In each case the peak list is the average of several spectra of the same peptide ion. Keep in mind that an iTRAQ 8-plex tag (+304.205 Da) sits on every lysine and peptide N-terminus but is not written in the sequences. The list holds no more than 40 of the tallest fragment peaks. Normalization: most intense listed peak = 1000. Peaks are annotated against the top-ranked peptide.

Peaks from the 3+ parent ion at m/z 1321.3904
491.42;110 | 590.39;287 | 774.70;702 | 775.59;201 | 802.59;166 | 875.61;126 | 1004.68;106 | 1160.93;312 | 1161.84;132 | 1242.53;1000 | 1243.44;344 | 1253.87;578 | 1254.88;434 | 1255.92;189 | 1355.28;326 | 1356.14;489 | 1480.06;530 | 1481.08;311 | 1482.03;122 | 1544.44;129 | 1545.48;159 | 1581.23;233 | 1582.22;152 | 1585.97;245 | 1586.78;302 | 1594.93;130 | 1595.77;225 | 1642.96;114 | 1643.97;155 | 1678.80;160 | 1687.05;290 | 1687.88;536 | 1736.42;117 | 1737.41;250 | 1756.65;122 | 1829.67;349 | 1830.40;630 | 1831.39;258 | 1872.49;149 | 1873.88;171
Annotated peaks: 774.70 y4, 875.61 y5, 1253.87 y9, 1642.96 y12, 1581.23 y23^2, 1687.05 y25^2, 1736.42 y26^2, 491.42 b1, 590.39 b2, 802.59 b4, 1004.68 b6, 1160.93 b15^2, 1242.53 b16^2, 1355.28 b18^2, 1544.44 b22^2, 1594.93 b23^2, 1756.65 b26^2, 1585.97 b23-18^2, 1480.06 y11 or y21^2, 775.59 y4 isotope, 1254.88 y9 isotope
Proposed peptides:
1) WVPDSDVITQALEEKYPEPPLATPPEK (prob. 90%)
Elemental formula: C161[13C]21H285N40[15N]3O54; Backbone bonds with an ion: 10 of 26; Protein's organism: Arabidopsis thaliana

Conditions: Species: Arabidopsis thaliana. Peptide fragmentation: CID. The fragment scans are low resolution (about ±0.5 m/z).